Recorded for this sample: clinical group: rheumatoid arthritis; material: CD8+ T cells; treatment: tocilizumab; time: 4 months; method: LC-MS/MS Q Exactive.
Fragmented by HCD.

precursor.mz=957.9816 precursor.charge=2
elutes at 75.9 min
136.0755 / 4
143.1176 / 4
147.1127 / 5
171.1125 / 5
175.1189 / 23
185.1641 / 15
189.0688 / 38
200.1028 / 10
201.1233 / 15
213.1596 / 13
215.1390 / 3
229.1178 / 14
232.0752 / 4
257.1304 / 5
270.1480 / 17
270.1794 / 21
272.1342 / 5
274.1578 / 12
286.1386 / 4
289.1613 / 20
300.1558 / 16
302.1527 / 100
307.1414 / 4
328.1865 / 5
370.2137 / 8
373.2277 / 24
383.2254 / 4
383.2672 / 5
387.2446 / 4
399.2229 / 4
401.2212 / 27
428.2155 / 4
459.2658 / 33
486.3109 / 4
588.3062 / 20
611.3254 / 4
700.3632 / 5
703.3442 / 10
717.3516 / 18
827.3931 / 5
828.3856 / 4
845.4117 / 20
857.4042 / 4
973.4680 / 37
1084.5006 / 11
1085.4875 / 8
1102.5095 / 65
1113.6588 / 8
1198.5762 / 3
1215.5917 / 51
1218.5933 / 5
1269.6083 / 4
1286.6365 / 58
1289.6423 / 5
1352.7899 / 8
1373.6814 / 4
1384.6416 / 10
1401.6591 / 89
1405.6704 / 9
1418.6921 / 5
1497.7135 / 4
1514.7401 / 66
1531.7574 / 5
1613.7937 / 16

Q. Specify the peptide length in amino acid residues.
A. It has 17 residues.

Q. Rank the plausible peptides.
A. MGIVLDALEQQEEGINR, very high, 99%

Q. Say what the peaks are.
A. internal GI-28 (143.1176) | internal GI (171.1125) | y1 (175.1189) | internal IV-28 (185.1641) | b2 (189.0688) | internal LD-28 (201.1233) | internal IV (213.1596) | internal LD (229.1178) | internal GIV (270.1794) | y2-17 (272.1342) | a3 (274.1578) | y2 (289.1613) | internal LDA (300.1558) | b3 (302.1527) | internal VLD (328.1865) | a4 (373.2277) | internal GIVL (383.2672) | internal VLDA (399.2229) | b4 (401.2212) | y4 (459.2658) | y5 (588.3062) | b6-18 (611.3254) | b7 (700.3632) | y6 (717.3516) | y7-18 (827.3931) | y7-17 (828.3856) | y7 (845.4117) | y8 (973.4680) | y9-18 (1084.5006) | y9-17 (1085.4875) | y9 (1102.5095) | y10-17 (1198.5762) | y10 (1215.5917) | y11-17 (1269.6083) | y11 (1286.6365) | y12-17 (1384.6416) | y12 (1401.6591) | y13-17 (1497.7135) | y13 (1514.7401)

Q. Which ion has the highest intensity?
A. The m/z 302.1527 peak is b3, meaning the first 3 residues (MGI), charge 1+.

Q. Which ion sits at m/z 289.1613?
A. Assignment for m/z 289.1613: y2, i.e. the last 2 residues (NR), charge 1+.